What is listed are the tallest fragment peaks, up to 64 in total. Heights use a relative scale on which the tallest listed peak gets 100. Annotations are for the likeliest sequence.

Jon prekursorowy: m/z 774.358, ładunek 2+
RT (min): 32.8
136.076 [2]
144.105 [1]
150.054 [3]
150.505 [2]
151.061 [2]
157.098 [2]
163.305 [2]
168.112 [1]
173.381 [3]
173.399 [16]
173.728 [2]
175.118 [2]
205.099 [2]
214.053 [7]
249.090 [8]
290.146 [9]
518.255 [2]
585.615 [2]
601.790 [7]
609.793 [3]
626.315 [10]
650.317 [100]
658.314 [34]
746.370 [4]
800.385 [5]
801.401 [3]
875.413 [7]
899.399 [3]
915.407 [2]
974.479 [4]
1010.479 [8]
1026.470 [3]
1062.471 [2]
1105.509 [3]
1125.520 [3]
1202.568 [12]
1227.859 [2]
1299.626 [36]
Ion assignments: 175.118 -> y(1), 290.146 -> y(2), 518.255 -> y(4), 746.370 -> y(6), 875.413 -> y(7), 974.479 -> y(8), 1105.509 -> y(9), 1202.568 -> y(10), 601.790 -> y(10)²⁺, 1299.626 -> y(11), 650.317 -> y(11)²⁺, 249.090 -> b(2), 1125.520 -> b(10)-H2O
Possible identities:
* TM(ox)PPMVEVELDDR	0.99
Formula: C64H106N16O24S2; Theoretical neutral mass: 1546.7007 Da; Matched intensity: 62%; Cleavages seen: 9 of 12; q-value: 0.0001; Protein: Large ribosomal subunit protein uL6 (rplF, A0A0D8FYR3); Location: 36-48; Order not fixed by the main ion series: T1-M2, V8-E9, L10-D11

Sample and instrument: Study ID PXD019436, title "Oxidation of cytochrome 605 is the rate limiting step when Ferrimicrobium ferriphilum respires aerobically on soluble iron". Sample: Ferrimicrobium acidiphilum DSM 19497. Conditions of this sample: run type: fraction series; strain: DSM 19497; material: cells; fraction: basic reverse phase fraction 04. The proteins underwent trypsin digestion. Spectra were acquired by HCD fragmentation; the instrument was Orbitrap Fusion.